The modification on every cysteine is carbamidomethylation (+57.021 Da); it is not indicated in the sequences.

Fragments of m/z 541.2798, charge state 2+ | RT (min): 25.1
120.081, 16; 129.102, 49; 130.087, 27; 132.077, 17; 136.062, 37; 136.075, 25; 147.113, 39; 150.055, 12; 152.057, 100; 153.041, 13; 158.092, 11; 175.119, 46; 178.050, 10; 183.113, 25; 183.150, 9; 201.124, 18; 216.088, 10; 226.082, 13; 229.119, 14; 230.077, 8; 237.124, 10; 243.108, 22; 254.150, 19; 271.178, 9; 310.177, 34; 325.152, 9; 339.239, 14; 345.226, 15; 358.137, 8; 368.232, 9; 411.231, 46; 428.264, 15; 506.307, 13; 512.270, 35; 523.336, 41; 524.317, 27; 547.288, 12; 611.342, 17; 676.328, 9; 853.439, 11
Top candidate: LDNQVTTYK
Assignment confidence: 0.99
Modifications: none | Formula: C47H76N12O17 | Monoisotopic mass: 1080.5451 Da | Precursor mass error: -0.1 ppm | Protein: Major outer membrane lipoprotein Lpp (lpp, P09461) | Protein positions: 69-77 | Neutral mass: 1080.545 Da | Residues whose order the peaks leave open: L1-D2, N3-Q4
Annotated peaks:
129.102,y1-H2O+
130.087,y1-NH3+
136.075,imm Y
147.113,y1+
201.124,a2+
229.119,b2+
310.177,y2+
325.152,b3-H2O+
358.137,DNQ internal
411.231,y3+
512.270,y4+
611.342,y5+
853.439,y7+

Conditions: The study's record names Candida albicans and Proteus mirabilis HI4320. The sample: strain: HI4320; medium: KBM cell culture medium; treatment: none (unconditioned medium); time: 5 h. Digestion enzyme: trypsin. Run on Q Exactive HF.